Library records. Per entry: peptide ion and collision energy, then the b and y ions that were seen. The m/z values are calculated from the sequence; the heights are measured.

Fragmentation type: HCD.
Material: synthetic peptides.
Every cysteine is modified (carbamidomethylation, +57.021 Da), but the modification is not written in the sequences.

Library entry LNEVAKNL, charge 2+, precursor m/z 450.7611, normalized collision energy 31
132.102:38 y1
228.134:95 b2
246.145:33 y2
357.177:30 b3
374.240:55 y3
445.277:100 y4
544.345:40 y5
673.388:30 y6
787.431:32 y7

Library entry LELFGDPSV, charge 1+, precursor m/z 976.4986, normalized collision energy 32
205.118:9 y2
243.134:100 b2
302.171:100 y3
356.218:51 b3
417.198:14 y4
474.219:3 y5
503.286:5 b4
560.308:3 b5
621.288:10 y6
675.335:9 b6
734.372:3 y7

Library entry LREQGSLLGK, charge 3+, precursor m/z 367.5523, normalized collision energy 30
147.113:29 y1
159.113:4 y3^2+
204.134:100 y2
264.150:2 b4^2+
270.192:11 b2
317.218:73 y3
336.177:2 b6^2+
399.235:12 b3
430.302:22 y4
494.283:12 y9^2+
517.334:11 y5
527.294:8 b4
574.356:13 y6
584.315:21 b5
671.347:22 b6
784.431:9 b7

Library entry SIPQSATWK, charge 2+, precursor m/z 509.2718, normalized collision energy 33
147.113:14 y1
201.123:11 b2
333.192:8 y2
409.214:100 y7^2+
434.240:7 y3
505.277:6 y4
592.309:38 y5
720.367:21 y6
817.420:59 y7

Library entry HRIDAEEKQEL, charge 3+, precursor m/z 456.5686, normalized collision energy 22
132.102:23 y1
261.145:15 y2
261.643:92 b4^2+
297.161:8 b5^2+
361.683:31 b6^2+
426.204:23 b7^2+
490.251:31 b8^2+
517.298:8 y4
554.281:77 b9^2+
615.820:15 y10^2+
618.802:100 b10^2+
646.341:23 y5
846.420:15 y7